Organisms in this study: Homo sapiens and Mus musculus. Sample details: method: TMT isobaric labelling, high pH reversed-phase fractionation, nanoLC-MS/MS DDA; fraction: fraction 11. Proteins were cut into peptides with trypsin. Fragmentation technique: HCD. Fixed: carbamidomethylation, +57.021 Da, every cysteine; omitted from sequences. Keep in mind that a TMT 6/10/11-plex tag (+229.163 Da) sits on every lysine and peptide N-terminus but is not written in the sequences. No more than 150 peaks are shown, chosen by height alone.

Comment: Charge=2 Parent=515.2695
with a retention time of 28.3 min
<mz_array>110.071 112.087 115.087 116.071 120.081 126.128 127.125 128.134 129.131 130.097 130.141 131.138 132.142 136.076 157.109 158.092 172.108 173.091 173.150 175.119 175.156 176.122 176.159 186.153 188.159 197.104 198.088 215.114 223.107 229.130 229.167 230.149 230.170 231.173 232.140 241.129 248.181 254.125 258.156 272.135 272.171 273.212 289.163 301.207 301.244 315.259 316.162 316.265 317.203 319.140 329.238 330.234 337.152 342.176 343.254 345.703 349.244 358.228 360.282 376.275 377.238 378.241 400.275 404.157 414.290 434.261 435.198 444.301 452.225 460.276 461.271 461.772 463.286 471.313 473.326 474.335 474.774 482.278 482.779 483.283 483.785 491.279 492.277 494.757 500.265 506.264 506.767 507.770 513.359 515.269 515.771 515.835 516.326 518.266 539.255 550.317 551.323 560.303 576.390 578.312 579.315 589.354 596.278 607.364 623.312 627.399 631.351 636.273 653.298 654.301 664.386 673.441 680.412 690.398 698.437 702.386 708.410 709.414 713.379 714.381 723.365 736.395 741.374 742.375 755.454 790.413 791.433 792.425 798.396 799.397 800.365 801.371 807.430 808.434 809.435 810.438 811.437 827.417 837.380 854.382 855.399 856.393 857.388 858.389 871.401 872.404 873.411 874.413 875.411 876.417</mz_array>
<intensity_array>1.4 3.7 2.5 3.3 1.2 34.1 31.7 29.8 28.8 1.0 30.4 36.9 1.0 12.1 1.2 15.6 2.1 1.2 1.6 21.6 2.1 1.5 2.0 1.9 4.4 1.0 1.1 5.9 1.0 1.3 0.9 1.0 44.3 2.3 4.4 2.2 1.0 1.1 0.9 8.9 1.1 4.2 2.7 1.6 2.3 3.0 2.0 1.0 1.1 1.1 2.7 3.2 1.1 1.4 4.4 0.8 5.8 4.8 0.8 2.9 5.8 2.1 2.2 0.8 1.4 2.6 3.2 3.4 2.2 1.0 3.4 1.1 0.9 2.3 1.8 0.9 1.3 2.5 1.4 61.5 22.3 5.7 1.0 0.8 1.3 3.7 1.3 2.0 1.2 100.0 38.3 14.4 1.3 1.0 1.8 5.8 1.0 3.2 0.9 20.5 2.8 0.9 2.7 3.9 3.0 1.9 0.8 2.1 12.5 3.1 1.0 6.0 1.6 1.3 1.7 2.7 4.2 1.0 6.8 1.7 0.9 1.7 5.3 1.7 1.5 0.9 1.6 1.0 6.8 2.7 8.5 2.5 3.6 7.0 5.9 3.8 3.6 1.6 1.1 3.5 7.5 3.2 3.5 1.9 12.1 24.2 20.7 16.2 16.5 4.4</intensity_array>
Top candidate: FGGSYGGR 99%
Formula: C43[13C]4H69N12[15N]O13 | Calculated mass: 1028.5242 Da | Bond coverage: 7 of 7 | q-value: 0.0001 | Residues whose order the peaks leave open: none
Assigned peaks:
immonium R-NH3	112.087
immonium F	120.081
reporter ion	126.128
reporter ion	127.125
reporter ion	128.134
reporter ion	129.131
reporter ion	130.141
reporter ion	131.138
reporter ion isotope	132.142
immonium Y	136.076
y1-H2O	157.109
y1-NH3	158.092
y1	175.119
y1 isotope	176.122
y2-NH3	215.114
whole tag	230.170
whole tag isotope	231.173
y2	232.140
y3-NH3	272.135
y3	289.163
a1	349.244
b1	377.238
b1 isotope	378.241
b2	434.261
y4-NH3	435.198
y4	452.225
a3	463.286
b3	491.279
parent-H2O++	506.264
parent-H2O++ isotope	506.767
parent++	515.269
parent++ isotope	515.771
y5	539.255
a4	550.317
a4 isotope	551.323
b4-H2O	560.303
b4	578.312
b4 isotope	579.315
y6	596.278
y7-NH3	636.273
y7	653.298
y7 isotope	654.301
a5	713.379
a5 isotope	714.381
b5-H2O	723.365
b5	741.374
b5 isotope	742.375
b6	798.396
b6 isotope	799.397